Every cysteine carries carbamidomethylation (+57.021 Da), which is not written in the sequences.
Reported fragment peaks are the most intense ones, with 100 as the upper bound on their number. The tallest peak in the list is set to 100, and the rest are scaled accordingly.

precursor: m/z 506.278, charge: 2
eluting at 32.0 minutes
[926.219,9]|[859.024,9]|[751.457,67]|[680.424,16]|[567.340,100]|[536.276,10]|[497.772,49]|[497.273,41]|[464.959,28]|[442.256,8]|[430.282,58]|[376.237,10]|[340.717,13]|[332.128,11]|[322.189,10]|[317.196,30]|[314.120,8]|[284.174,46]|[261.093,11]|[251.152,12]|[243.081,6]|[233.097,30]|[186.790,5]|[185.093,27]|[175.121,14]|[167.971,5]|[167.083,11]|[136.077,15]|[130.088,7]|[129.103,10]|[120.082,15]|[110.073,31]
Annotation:
175.121,y1 +R
317.196,y3 +AA
430.282,y4 +L
567.340,y5 +H
284.174,y5^2
680.424,y6 +L
340.717,y6^2
751.457,y7 +A
376.237,y7^2
261.093,b2 +EM
332.128,b3 +A
243.081,b2-18
314.120,b3-18
233.097,a2
497.273,prec-18^2
251.152,LH internal
322.189,ALH internal
110.073,immonium H
497.772,prec-18^2+i
Likeliest peptide: EMALHLAAR [high, 99%]
Modifications: none
Elemental formula: C43H74N14O12S
Explained intensity: 78%
Bond coverage: 6 of 8
Order not shown by the fragments: E1-M2

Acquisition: Sample source (organism): Homo sapiens. Spectra were acquired by HCD fragmentation.